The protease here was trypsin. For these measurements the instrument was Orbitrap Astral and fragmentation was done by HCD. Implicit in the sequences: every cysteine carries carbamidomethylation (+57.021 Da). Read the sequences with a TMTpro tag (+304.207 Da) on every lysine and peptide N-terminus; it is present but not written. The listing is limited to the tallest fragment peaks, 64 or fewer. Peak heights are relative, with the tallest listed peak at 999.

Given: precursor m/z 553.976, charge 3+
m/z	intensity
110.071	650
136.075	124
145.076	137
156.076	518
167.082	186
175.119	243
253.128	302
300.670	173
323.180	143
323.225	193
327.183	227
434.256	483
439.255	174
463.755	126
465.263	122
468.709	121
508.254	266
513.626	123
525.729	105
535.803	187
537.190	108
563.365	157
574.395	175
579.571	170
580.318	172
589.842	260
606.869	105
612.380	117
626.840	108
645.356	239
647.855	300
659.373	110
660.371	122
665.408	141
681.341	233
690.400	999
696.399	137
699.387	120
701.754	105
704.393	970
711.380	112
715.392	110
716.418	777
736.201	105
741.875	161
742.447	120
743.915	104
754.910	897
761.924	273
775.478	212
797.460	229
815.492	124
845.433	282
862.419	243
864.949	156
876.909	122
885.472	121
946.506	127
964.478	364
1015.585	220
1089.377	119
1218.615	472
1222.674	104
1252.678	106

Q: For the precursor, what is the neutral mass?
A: In daltons, 1658.906, from (m/z − 1.00728) × 3.

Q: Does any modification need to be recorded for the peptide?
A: No, none.

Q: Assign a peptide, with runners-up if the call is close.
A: EPNAEVPRPIPH 99%

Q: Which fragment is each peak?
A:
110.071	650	imm(H)
136.075	124	n/a
145.076	137	n/a
156.076	518	y1
167.082	186	n/a
175.119	243	n/a
253.128	302	y2
300.670	173	n/a
323.180	143	n/a
323.225	193	n/a
327.183	227	n/a
434.256	483	b1
439.255	174	n/a
463.755	126	n/a
465.263	122	n/a
468.709	121	n/a
508.254	266	n/a
513.626	123	n/a
525.729	105	n/a
535.803	187	n/a
537.190	108	n/a
563.365	157	n/a
574.395	175	n/a
579.571	170	n/a
580.318	172	n/a
589.842	260	n/a
606.869	105	n/a
612.380	117	n/a
626.840	108	n/a
645.356	239	b3
647.855	300	b9++
659.373	110	n/a
660.371	122	n/a
665.408	141	n/a
681.341	233	n/a
690.400	999	n/a
696.399	137	n/a
699.387	120	y6-NH3
701.754	105	n/a
704.393	970	b10++
711.380	112	n/a
715.392	110	n/a
716.418	777	y6
736.201	105	n/a
741.875	161	n/a
742.447	120	n/a
743.915	104	b11-H2O++
754.910	897	n/a
761.924	273	n/a
775.478	212	n/a
797.460	229	n/a
815.492	124	y7
845.433	282	b5
862.419	243	n/a
864.949	156	n/a
876.909	122	n/a
885.472	121	n/a
946.506	127	n/a
964.478	364	n/a
1015.585	220	y9
1089.377	119	n/a
1218.615	472	n/a
1222.674	104	n/a
1252.678	106	n/a